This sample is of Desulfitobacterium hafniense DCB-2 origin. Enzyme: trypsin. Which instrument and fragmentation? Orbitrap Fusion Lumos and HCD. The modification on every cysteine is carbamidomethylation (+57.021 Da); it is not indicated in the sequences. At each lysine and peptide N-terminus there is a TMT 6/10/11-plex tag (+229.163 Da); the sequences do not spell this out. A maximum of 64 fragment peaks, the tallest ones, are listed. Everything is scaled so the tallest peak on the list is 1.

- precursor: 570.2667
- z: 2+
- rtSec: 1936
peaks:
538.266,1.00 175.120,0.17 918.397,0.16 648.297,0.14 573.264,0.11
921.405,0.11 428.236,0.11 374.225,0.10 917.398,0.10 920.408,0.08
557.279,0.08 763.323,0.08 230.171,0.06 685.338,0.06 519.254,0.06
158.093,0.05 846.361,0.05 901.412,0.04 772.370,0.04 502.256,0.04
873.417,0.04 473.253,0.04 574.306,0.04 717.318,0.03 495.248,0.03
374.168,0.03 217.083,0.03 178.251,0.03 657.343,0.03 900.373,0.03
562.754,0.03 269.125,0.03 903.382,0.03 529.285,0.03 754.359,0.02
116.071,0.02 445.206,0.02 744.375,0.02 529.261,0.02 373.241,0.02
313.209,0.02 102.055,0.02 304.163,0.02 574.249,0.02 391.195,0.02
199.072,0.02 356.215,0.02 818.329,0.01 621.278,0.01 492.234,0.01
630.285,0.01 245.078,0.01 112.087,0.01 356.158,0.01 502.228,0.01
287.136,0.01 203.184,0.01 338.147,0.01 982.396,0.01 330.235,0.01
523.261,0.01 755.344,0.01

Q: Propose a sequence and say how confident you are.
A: M[Oxidation]DEQSER
Confidence: firm

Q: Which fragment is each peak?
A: [(102.055, "E immonium"), (112.087, "R-NH3 immonium"), (158.093, "y1-NH3"), (175.120, "y1"), (230.171, "tag ion"), (287.136, "y2-NH3"), (304.163, "y2"), (374.168, "y3-NH3"), (391.195, "y3"), (428.236, "b2-CH4SO"), (492.234, "b2"), (502.228, "y4-NH3"), (519.254, "y4"), (538.266, "precursor-CH4SO++"), (557.279, "b3-CH4SO"), (621.278, "b3"), (630.285, "y5-H2O"), (648.297, "y5"), (685.338, "b4-CH4SO"), (763.323, "y6"), (772.370, "b5-CH4SO"), (901.412, "b6-CH4SO")]

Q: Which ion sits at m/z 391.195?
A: m/z 391.195 is assigned as y3, that is, the last 3 residues (SER), charge 1+.

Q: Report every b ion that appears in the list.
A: b2 and b3.

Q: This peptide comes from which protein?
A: Oxidoreductase FAD/NAD(P)-binding domain protein (Dhaf_3502, B8FQ59), residues 40 to 46.